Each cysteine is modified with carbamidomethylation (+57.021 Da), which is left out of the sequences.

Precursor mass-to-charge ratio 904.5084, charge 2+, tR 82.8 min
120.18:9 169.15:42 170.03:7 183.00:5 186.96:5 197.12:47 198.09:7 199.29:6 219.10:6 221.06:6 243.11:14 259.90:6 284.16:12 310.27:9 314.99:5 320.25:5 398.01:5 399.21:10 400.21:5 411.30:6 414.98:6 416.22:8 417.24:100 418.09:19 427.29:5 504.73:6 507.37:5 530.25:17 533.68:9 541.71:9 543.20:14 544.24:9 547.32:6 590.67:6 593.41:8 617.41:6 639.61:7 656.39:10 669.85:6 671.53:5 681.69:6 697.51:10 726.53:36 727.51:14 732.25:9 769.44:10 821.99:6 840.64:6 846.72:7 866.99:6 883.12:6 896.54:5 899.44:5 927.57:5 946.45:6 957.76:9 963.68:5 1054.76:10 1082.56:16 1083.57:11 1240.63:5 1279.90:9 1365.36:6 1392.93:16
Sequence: IEAILKEEGVPVLPVSN(+0.98)
Confidence: 95%
Runners-up: n/a
Mods: deamidation on N17 | Calculated mass: 1806.9979 Da | Precursor mass error: +2.4 ppm | Share of listed intensity explained: 39% | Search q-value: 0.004
Fragment ions: 221.06 y2 | 243.11 b2 | 320.25 y3 | 399.21 a4 or y4-H2O | 417.24 y4 | 418.09 y4 isotope | 427.29 b4 | 530.25 y5 | 541.71 b10^2 | 726.53 y7 | 727.51 y7 isotope | 769.44 a7 | 1082.56 b10 | 1083.57 b10 isotope

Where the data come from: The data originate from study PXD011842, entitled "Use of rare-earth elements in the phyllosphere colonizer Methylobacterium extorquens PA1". Taxonomy: Methylorubrum extorquens PA1. Conditions of this sample: strain: PA1; material: bacterial cells. Proteins were digested with trypsin. Setup: Orbitrap Fusion, HCD. MS2 resolution: low (0.5 m/z tolerance).